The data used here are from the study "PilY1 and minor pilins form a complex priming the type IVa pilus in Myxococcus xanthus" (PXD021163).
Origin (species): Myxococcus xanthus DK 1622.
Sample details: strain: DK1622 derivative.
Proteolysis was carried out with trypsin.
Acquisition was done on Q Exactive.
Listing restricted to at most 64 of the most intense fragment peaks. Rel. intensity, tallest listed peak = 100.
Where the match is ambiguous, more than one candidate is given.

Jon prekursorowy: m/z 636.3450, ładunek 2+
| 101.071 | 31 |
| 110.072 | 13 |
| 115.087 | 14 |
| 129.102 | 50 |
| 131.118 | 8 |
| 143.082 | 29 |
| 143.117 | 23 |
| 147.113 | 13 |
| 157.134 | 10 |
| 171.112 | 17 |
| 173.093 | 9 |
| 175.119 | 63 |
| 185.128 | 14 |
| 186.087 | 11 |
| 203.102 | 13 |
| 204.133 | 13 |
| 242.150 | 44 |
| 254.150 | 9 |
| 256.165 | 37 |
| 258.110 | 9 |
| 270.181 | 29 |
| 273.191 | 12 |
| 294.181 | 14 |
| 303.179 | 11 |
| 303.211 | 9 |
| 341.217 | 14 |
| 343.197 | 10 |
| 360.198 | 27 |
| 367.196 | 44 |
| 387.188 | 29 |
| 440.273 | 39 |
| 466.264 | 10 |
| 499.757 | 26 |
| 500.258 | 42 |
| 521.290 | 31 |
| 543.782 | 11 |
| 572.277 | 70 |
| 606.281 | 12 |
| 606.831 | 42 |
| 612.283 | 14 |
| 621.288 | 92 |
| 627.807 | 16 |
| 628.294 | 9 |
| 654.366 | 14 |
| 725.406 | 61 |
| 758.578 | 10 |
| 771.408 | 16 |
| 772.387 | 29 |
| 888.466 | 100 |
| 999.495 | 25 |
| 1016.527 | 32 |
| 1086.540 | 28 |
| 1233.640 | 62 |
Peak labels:
ion	m/z
y1	175.119
y2	303.211
y3	440.273
y5	654.366
y6	725.406
y7	888.466
y8	1016.527
b2	143.082
b3	256.165
y8-NH3	999.495
y8-H2O(2+)	499.757
y8-NH3(2+)	500.258
b4-NH3	367.196
a2	115.087
Imm-Q	101.071
Imm-H	110.072
Assignment: AAIQYAVDHKR, 0.99
Modifications: none | Formula: C56H90N18O16 | Calculated monoisotopic mass: 1270.6782 Da | Error: -2.2 ppm | Cleavages seen: 8 of 10 | Source protein: Isocitrate dehydrogenase [NADP] (icd, Q1D6J3) | Protein's organism: Myxococcus xanthus | Residues the ladder does not order: V7-D8